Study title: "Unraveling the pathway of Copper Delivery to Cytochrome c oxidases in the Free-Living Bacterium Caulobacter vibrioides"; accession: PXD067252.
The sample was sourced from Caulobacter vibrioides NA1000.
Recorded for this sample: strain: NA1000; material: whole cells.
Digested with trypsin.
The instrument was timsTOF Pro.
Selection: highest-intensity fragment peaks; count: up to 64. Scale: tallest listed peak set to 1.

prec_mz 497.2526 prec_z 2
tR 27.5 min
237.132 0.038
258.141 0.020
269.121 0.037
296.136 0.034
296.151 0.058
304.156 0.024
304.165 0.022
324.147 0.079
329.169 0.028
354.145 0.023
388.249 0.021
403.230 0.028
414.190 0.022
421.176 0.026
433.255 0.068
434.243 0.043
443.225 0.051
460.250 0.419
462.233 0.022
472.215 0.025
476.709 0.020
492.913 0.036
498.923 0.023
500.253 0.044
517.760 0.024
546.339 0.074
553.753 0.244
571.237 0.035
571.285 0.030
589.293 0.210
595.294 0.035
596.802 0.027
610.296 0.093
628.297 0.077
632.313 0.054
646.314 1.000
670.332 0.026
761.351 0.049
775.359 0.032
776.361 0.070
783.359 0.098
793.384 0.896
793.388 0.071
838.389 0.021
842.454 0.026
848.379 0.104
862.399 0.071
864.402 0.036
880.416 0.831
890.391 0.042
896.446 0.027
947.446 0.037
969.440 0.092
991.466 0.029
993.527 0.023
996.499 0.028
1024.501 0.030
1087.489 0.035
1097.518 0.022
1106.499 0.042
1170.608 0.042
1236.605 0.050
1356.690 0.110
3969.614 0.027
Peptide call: ISFGEGVER (firm)
Explained intensity: 60%
Backbone bonds with an ion: 7 of 8
From protein: Large ribosomal subunit protein bL19 (rplS, P58167)
Observed mass: 992.491 Da
Labelled peaks:
237.132 0.038 (unknown)
258.141 0.020 (unknown)
269.121 0.037 (unknown)
296.136 0.034 (unknown)
296.151 0.058 (unknown)
304.156 0.024 (unknown)
304.165 0.022 (y2)
324.147 0.079 (unknown)
329.169 0.028 (unknown)
354.145 0.023 (unknown)
388.249 0.021 (unknown)
403.230 0.028 (y3)
414.190 0.022 (unknown)
421.176 0.026 (unknown)
433.255 0.068 (unknown)
434.243 0.043 (unknown)
443.225 0.051 (y4-NH3)
460.250 0.419 (y4)
462.233 0.022 (unknown)
472.215 0.025 (unknown)
476.709 0.020 (unknown)
492.913 0.036 (unknown)
498.923 0.023 (unknown)
500.253 0.044 (unknown)
517.760 0.024 (unknown)
546.339 0.074 (unknown)
553.753 0.244 (unknown)
571.237 0.035 (unknown)
571.285 0.030 (y5-H2O)
589.293 0.210 (y5)
595.294 0.035 (unknown)
596.802 0.027 (unknown)
610.296 0.093 (unknown)
628.297 0.077 (unknown)
632.313 0.054 (unknown)
646.314 1.000 (y6)
670.332 0.026 (unknown)
761.351 0.049 (unknown)
775.359 0.032 (unknown)
776.361 0.070 (y7-NH3)
783.359 0.098 (unknown)
793.384 0.896 (y7)
793.388 0.071 (unknown)
838.389 0.021 (unknown)
842.454 0.026 (unknown)
848.379 0.104 (unknown)
862.399 0.071 (y8-H2O)
864.402 0.036 (unknown)
880.416 0.831 (y8)
890.391 0.042 (unknown)
896.446 0.027 (unknown)
947.446 0.037 (unknown)
969.440 0.092 (unknown)
991.466 0.029 (unknown)
993.527 0.023 (unknown)
996.499 0.028 (unknown)
1024.501 0.030 (unknown)
1087.489 0.035 (unknown)
1097.518 0.022 (unknown)
1106.499 0.042 (unknown)
1170.608 0.042 (unknown)
1236.605 0.050 (unknown)
1356.690 0.110 (unknown)
3969.614 0.027 (unknown)